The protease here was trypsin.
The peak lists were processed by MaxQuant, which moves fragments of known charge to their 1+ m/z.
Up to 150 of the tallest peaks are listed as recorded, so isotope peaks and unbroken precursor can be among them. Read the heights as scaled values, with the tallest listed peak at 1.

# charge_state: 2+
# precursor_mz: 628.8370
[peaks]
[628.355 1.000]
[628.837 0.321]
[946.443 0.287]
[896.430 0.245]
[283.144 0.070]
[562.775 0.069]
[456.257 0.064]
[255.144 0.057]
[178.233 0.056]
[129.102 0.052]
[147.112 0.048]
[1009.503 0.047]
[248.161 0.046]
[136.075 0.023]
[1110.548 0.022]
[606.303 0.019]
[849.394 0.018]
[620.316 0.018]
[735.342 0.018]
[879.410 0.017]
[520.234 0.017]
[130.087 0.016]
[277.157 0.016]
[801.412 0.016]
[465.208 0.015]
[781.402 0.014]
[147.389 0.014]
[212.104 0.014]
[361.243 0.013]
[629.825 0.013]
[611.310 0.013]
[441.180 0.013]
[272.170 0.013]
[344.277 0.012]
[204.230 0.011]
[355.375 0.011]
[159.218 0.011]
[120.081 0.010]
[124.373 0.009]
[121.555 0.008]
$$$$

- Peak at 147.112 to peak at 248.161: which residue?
  The separation is 101.049, consistent with threonine (T) at residue mass 101.048.

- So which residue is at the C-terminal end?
  The residue is lysine (K).

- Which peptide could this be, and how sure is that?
  REVAPPMDLTK
Certainty: 99%
Lower-ranked matches: none

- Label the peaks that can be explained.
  {"628.837": "p(2+)", "896.430": "b8", "456.257": "b4", "129.102": "y1-18", "147.112": "y1", "1009.503": "b9", "248.161": "y2", "1110.548": "b10", "620.316": "p-17(2+)", "879.410": "b8-17", "130.087": "y1-17", "277.157": "b5(2+)", "801.412": "y7", "781.402": "b7", "361.243": "y3", "441.180": "internal-PPMD"}

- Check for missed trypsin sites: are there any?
  Total missed: 1 (after R1).